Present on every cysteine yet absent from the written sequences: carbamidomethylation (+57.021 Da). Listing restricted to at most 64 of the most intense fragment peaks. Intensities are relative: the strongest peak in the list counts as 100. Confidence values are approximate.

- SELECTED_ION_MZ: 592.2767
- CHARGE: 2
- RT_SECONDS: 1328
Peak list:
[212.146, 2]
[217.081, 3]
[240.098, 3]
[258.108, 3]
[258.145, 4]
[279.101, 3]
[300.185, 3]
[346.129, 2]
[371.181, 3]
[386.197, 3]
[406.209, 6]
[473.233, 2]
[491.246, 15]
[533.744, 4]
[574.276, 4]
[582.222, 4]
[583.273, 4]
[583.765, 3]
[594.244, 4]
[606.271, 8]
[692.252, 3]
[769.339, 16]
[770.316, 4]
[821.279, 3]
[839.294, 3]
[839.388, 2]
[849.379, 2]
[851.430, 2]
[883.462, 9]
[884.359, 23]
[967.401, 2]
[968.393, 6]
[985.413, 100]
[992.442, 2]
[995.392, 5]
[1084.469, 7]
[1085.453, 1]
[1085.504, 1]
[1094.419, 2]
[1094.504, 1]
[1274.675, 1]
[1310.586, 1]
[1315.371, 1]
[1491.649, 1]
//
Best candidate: VVTDYDSQEK
How sure: 99%
Mods: none
Elemental formula: C50H78N12O21
Calculated mass: 1182.5404 Da
Precursor error: -1.4 ppm
Matched intensity: 73%
Bond coverage: 6 of 9
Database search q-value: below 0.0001
Protein: Purine nucleoside phosphorylase (pnp6, A0A8K9UQY5)
Position in protein: 257-266
Measured neutral mass: 1182.539 Da
Residues the ladder does not order: S7-K10
Peak annotations: 217.08 [internal TD], 240.10 [internal QE-H2O], 258.11 [internal QE], 258.15 [y2-H2O], 386.20 [y3-H2O], 473.23 [y4-H2O], 491.25 [y4], 533.74 [y9-H2O^2+], 583.27 [prec-H2O^2+], 583.77 [prec-NH3^2+], 606.27 [y5], 769.34 [y6], 884.36 [y7], 967.40 [y8-H2O], 968.39 [y8-NH3], 985.41 [y8], 1084.47 [y9]

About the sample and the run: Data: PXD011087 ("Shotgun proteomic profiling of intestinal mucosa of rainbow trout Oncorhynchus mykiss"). The biological material was derived from Oncorhynchus mykiss. Conditions of this sample: material: posterior intestinal mucosa; treatment: mock exposure (sterile tryptic soya broth); time: 3 days post exposure; extract: FASP tryptic digest. Protein cleavage by trypsin. Acquired on TripleTOF 5600.